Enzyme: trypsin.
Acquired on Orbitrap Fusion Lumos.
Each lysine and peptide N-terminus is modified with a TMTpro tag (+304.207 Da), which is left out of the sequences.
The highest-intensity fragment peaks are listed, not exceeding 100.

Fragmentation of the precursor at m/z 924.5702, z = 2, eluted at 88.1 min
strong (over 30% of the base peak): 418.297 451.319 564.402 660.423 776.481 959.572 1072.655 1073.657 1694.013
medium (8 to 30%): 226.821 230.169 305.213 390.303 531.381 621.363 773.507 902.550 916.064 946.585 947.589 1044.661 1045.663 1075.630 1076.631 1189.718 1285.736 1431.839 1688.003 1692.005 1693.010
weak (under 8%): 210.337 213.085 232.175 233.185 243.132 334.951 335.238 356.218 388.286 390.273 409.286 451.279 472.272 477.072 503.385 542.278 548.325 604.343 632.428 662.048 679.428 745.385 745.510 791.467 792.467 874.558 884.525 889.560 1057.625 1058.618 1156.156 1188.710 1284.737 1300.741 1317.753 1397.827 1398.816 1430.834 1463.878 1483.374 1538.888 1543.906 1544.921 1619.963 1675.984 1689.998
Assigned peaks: 451.319: y1+ +K, 564.402: y2+ +L, 679.428: y3+ +D, 776.481: y4+ +P, 889.560: y5+ +L, 946.585: y6+ +G, 1075.630: y7+ +E, 1188.710: y8+ +I, 1317.753: y9+ +E, 1430.834: y10+ +L, 418.297: b1+ +I, 531.381: b2+ +L, 660.423: b3+ +E, 773.507: b4+ +I, 902.550: b5+ +E, 959.572: b6+ +G, 1072.655: b7+ +L, 1284.737: b9+ +PD, 1397.827: b10+ +L, 1057.625: y7-H2O+, 390.303: a1+, 503.385: a2+, 632.428: a3+, 745.510: a4+, 874.558: a5+, 1044.661: a7+, 213.085: internal PD, 243.132: internal LE, 356.218: internal LEI, 305.213: cleaved tag, 947.589: y6+ iso1, 1076.631: y7+ iso1
Possible peptides:
* ILEIEGLPDLK: near certain, 99%
Mods: only the fixed ones; Formula: C73[13C]14H148N14[15N]4O24; Calculated mass: 1847.1265 Da; Mass error: -0.4 ppm; Intensity explained: 66%; Bond coverage: 10 of 10; Measured neutral mass: 1847.126 Da; Residues whose order the peaks leave open: none